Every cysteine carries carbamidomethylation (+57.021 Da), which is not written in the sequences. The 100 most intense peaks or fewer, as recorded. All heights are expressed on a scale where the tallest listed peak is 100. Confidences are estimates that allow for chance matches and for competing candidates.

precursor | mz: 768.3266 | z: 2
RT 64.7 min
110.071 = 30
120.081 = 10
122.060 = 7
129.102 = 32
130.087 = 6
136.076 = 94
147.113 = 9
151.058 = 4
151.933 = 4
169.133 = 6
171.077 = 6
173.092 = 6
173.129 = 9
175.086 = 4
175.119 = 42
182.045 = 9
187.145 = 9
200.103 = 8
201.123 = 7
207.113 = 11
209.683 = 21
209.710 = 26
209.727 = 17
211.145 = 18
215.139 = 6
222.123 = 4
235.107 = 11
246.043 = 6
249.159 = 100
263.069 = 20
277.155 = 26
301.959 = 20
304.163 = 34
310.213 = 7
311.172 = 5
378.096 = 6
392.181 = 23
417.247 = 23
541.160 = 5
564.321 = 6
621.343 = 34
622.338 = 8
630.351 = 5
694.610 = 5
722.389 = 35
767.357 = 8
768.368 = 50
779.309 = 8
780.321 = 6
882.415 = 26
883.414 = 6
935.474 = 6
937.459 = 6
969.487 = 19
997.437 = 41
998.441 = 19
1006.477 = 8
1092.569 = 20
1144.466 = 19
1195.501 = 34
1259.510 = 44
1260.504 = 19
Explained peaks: 120.081 [imm F], 136.076 [imm Y], 175.119 [y1], 249.159 [a2], 263.069 [internal DM(+15.99)], 277.155 [b2], 304.163 [y2], 378.096 [internal DM(+15.99)D], 392.181 [b3], 417.247 [y3], 541.160 [internal YDM(+15.99)D], 564.321 [y4], 621.343 [y5], 722.389 [y6], 882.415 [y7], 883.414 [y7 iso1], 997.437 [y8], 998.441 [y8 iso1], 1144.466 [y9], 1195.501 [y10-CH4SO], 1259.510 [y10], 1260.504 [y10 iso1]
Best candidate: LYDM(+15.99)DCTGFIER
Chance of being right: 0.99
Could also be: none
Precursor mass error: -3.0 ppm
Share of listed intensity explained: 59%
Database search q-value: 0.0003
From protein: Calcineurin B-like protein 9 (CBL9, Q9LTB8)
Protein's organism: Arabidopsis thaliana
Order not fixed by the main ion series: L1-Y2

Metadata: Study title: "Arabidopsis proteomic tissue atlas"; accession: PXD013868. The analysed material came from Arabidopsis thaliana. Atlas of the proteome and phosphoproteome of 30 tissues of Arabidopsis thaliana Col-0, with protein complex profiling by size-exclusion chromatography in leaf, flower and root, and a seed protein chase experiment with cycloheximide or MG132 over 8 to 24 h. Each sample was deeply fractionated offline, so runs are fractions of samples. Recorded for this sample: strain: Columbia-0; genotype: wild type. The proteins were cleaved with trypsin. The fragmentation method was HCD, and the measurements were made on Q Exactive HF.